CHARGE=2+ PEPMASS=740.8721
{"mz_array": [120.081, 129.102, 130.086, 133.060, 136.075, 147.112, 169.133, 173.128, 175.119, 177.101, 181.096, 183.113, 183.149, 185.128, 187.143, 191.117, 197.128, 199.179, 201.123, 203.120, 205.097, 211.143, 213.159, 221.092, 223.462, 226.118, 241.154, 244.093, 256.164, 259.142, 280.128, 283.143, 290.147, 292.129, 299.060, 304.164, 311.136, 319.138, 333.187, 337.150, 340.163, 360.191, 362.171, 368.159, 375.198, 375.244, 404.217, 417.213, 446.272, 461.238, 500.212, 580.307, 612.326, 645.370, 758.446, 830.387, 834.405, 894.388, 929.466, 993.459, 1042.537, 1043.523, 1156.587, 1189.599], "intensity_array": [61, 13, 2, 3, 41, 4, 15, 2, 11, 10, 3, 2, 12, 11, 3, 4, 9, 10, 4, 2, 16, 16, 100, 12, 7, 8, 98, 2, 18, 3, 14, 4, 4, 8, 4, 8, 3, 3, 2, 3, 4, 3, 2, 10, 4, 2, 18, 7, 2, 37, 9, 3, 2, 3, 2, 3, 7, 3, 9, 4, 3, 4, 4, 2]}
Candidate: GVFAIVEM[Oxidation]GDISAR - good
Molecular formula: C64H105N17O21S
Precursor error: -6.4 ppm
Bond coverage: 7 of 13
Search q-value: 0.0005
Protein's organism: Mus musculus
Observed mass: 1479.730 Da
Stretches of unproven order: G1-F3, E7-D10, S12-A13
Labelled peaks:
120.081 → imm F
129.102 → a2
175.119 → y1
304.164 → b3
333.187 → y3
375.198 → b4
446.272 → y4
894.388 → y8
929.466 → y9-CH4SO
993.459 → y9

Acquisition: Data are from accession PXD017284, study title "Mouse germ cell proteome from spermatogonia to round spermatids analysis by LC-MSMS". Organism of origin: Mus musculus. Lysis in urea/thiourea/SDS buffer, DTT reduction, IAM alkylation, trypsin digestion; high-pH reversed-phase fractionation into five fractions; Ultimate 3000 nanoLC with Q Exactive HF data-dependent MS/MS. The sample: material: male germ cells; fraction: fraction 3. The proteins were cleaved with trypsin. Precursors were fragmented using HCD; instrument: Q Exactive HF.